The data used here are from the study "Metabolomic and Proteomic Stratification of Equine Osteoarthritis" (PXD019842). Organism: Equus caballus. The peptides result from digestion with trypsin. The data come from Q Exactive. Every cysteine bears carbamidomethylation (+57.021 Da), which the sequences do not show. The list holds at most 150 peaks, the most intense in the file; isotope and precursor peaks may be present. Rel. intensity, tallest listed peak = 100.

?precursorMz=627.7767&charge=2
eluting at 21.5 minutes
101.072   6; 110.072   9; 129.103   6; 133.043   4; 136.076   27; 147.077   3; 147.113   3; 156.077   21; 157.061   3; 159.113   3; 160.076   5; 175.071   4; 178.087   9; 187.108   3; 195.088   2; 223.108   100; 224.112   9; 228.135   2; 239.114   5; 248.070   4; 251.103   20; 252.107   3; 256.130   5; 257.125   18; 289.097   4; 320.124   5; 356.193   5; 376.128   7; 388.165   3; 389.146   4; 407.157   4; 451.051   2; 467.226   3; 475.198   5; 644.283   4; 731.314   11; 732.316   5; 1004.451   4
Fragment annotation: 156.077 = y1; 257.125 = y2; 356.193 = y3; 644.283 = y5; 731.314 = y6; 1004.451 = y9; 251.103 = b2; 239.114 = y2-H2O; 467.226 = y4-NH3; 320.124 = b3-H2O; 407.157 = b4-H2O; 223.108 = a2; 147.077 = internal-SS-CO; 157.061 = internal-SS-H2O; 159.113 = internal-SV-CO; 175.071 = internal-SS; 187.108 = internal-SV; 228.135 = internal-QV; 248.070 = internal-SC; 289.097 = internal-CQ; 376.128 = internal-SCQ; 388.165 = internal-CQV; 475.198 = internal-VSCQ; 101.072 = immonium Q; 110.072 = immonium H; 133.043 = immonium C(cam); 136.076 = immonium Y; 224.112 = a2 13C; 252.107 = b2 13C; 732.316 = y6 13C
Possible peptides: {"SYSSVSCQVTH": "99%"}
PTMs: only the fixed ones | Molecular formula: C51H79N15O20S | Mass error: +3.3 ppm | Share of listed intensity explained: 89% | Backbone bonds with an ion: 6 of 10 | Neutral mass: 1253.539 Da | Peptide ends: one end was not made by the enzyme | Residues the ladder does not order: S1-Y2, S3-V5, C7-Q8